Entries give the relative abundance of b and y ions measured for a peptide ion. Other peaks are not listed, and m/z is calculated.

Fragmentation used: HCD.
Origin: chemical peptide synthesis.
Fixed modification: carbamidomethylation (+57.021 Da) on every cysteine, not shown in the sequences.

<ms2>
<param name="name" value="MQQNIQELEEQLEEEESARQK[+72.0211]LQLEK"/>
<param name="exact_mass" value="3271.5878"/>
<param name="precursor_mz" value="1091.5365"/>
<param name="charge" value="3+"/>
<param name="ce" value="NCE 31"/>
<mzs>147.1128 259.1526 260.1064 276.1554 502.2079 517.2980 615.2919 743.3505 765.9097 872.3931 985.4772 1015.5237 1080.0449 1144.5663 1185.6949 1201.1083 1265.6296 1329.6588 1443.2224 1499.2272 1507.2517 1530.8123 1788.8973</mzs>
<intensities>38 4 97 13 26 29 29 20 15 2 12 18 22 100 5 21 22 32 38 11 30 5 7</intensities>
<ion>"y1" "y4(2+)" "b2" "y2" "b4" "y4" "b5" "b6" "y12(2+)" "b7" "b8" "y16(2+)" "y17(2+)" "y18(2+)" "y9" "y19(2+)" "y20(2+)" "y21(2+)" "y23(2+)" "b24(2+)" "y24(2+)" "y12" "y14"</ion>
</ms2>

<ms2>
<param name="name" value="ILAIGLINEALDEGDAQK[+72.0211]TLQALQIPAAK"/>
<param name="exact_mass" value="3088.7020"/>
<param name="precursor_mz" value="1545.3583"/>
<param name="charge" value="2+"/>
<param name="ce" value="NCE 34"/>
<mzs>147.1128 218.1499 227.1754 289.1870 298.2125 386.2398 468.3181 499.3239 581.4021 627.3824 740.4665 811.5036 939.5622 1052.6462 1153.6940 1353.8101</mzs>
<intensities>4 16 15 6 13 100 33 13 15 7 7 11 9 4 7 4</intensities>
<ion>"y1" "y2" "b2" "y3" "b3" "y4" "b5" "y5" "b6" "y6" "y7" "y8" "y9" "y10" "y11" "y12"</ion>
</ms2>

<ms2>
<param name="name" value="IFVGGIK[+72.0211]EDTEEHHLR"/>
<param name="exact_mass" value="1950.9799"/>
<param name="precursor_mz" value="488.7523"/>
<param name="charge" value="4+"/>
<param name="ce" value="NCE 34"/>
<mzs>175.1190 213.1346 231.1260 261.1598 281.6641 288.2030 346.1854 360.2282 410.7067 417.2496 425.2619 455.8846 461.2305 474.2711 518.7440 562.3209 583.2653 587.3552 683.3233 691.3634 739.8654 796.8868 820.4060 921.4537 1036.4806 1165.5232 1365.6393</mzs>
<intensities>100 7 4 56 23 77 7 7 10 3 84 14 49 23 45 70 53 12 52 43 3 14 28 26 37 32 7</intensities>
<ion>"y1" "y3(2+)" "y5(3+)" "b2" "y4(2+)" "y2" "y5(2+)" "b3" "y6(2+)" "b4" "y3" "y10(3+)" "y7(2+)" "b5" "y8(2+)" "y4" "y9(2+)" "b6" "y10(2+)" "y5" "y11(2+)" "y13(2+)" "y6" "y7" "y8" "y9" "y10"</ion>
</ms2>

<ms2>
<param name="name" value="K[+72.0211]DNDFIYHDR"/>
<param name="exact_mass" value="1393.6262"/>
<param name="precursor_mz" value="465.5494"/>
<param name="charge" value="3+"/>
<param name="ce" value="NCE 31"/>
<mzs>175.1190 273.1137 290.1459 295.6377 316.1503 425.7140 427.2048 430.1932 483.2274 540.2489 545.2202 590.2681 597.7623 692.2886 703.3522 805.3727 850.4206 965.4476</mzs>
<intensities>54 3 15 27 18 6 46 9 5 4 30 100 22 14 22 1 9 5</intensities>
<ion>"y1" "b4(2+)" "y2" "y4(2+)" "b2" "y6(2+)" "y3" "b3" "y7(2+)" "y8(2+)" "b4" "y4" "y9(2+)" "b5" "y5" "b6" "y6" "y7"</ion>
</ms2>

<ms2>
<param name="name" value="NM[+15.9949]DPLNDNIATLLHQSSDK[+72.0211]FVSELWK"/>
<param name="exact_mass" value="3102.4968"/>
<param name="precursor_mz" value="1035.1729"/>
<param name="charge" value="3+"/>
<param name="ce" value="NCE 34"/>
<mzs>147.1128 262.0856 333.1921 377.1125 446.2762 587.2494 662.3508 761.4192 831.9097 908.4876 1031.0363 1108.6038 1259.1346 1310.6627 1364.2030 1397.6947 1525.7533 1662.8123</mzs>
<intensities>51 100 92 77 41 89 49 29 18 19 28 25 28 21 51 48 21 36</intensities>
<ion>"y1" "b2" "y2" "b3" "y3" "b5" "y5" "y6" "y13(2+)" "y7" "y17(2+)" "y8" "y21(2+)" "y10" "y23(2+)" "y11" "y12" "y13"</ion>
</ms2>

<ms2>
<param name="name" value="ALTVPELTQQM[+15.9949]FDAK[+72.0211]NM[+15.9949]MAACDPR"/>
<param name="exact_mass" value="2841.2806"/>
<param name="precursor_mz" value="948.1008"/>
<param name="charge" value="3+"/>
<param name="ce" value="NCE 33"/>
<mzs>175.1190 185.1284 272.1717 286.1761</mzs>
<intensities>21 19 100 14</intensities>
<ion>"y1" "b2" "y2" "b3"</ion>
</ms2>

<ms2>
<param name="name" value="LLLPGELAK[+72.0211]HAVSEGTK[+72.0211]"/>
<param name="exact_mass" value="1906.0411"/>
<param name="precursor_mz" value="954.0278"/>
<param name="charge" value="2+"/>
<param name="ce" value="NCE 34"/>
<mzs>110.0706 227.1754 340.2595 506.2457 586.3013 593.2777 623.3763 642.8433 692.3461 707.3646 735.8754 763.3832 784.4017 840.9438 900.4421 1100.5582 1171.5953 1215.7096 1284.6794 1314.7780 1413.7220 1470.7434 1567.7963 1680.8802</mzs>
<intensities>4 82 4 5 2 24 3 4 10 4 6 22 100 23 37 20 22 2 11 3 3 9 55 2</intensities>
<ion>"H immonium" "b2" "b3" "y4" "y10(2+)" "y5" "b6" "y11(2+)" "y6" "y12(2+)" "y13(2+)" "y7" "y14(2+)" "y15(2+)" "y8" "y9" "y10" "b11" "y11" "b12" "y12" "y13" "y14" "y15"</ion>
</ms2>

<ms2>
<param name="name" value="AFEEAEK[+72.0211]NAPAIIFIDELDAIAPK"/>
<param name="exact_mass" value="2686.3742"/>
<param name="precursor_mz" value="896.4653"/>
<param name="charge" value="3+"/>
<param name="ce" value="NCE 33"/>
<mzs>147.1128 219.1128 244.1656 315.2027 428.2867 477.1980 499.3239 548.2351 614.3508 615.7855 677.2777 727.4349 856.4775 877.3938 971.5044 991.4367 1062.4739 1084.5885 1230.5637 1231.6569 1343.6478</mzs>
<intensities>43 23 100 98 10 19 16 13 16 6 14 8 12 15 48 16 67 34 18 22 6</intensities>
<ion>"y1" "b2" "y2" "y3" "y4" "b4" "y5" "b5" "y6" "b11(2+)" "b6" "y7" "y8" "b7" "y9" "b8" "b9" "y10" "b11" "y11" "b12"</ion>
</ms2>

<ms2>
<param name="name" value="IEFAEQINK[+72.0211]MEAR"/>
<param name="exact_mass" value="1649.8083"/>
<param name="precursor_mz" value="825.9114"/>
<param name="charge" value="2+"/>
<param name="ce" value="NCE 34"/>
<mzs>175.1190 243.1339 246.1561 375.1987 390.2024 461.2395 506.2391 590.2820 706.3552 718.3406 820.3982 933.4822 1061.5408 1190.5834 1261.6205 1408.6890 1537.7316</mzs>
<intensities>26 97 29 17 27 7 32 4 23 4 100 77 79 75 66 58 8</intensities>
<ion>"y1" "b2" "y2" "y3" "b3" "b4" "y4" "b5" "y5" "b6" "y6" "y7" "y8" "y9" "y10" "y11" "y12"</ion>
</ms2>

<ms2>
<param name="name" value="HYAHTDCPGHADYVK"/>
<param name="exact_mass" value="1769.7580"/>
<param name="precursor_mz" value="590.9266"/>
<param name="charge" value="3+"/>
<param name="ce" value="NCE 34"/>
<mzs>147.1128 246.1812 255.1164 301.1295 305.6403 363.1537 366.6874 372.1666 395.1981 409.2445 443.1690 443.7245 491.6954 509.2256 520.2062 523.7398 524.2715 581.2533 588.7356 595.3086 610.2732 624.2542 631.7772 681.7676 700.3066 725.3002 732.3675 735.8251 763.2993 789.3890 812.8335 817.3568 885.3308 886.4418 1039.4050 1046.4724 1161.4994 1262.5470</mzs>
<intensities>71 23 22 98 16 60 17 37 5 27 30 26 2 19 13 17 14 4 24 35 7 12 6 100 16 36 23 16 25 29 4 14 22 73 24 20 16 25</intensities>
<ion>"y1" "y2" "b4(2+)" "b2" "b5(2+)" "b6(2+)" "y6(2+)" "b3" "y7(2+)" "y3" "b7(2+)" "y8(2+)" "b8(2+)" "b4" "b9(2+)" "y9(2+)" "y4" "y10(2+)" "b10(2+)" "y5" "b5" "b11(2+)" "y11(2+)" "b12(2+)" "y12(2+)" "b6" "y6" "y13(2+)" "b13(2+)" "y7" "b14(2+)" "y14(2+)" "b7" "y8" "b9" "y9" "y10" "y11"</ion>
</ms2>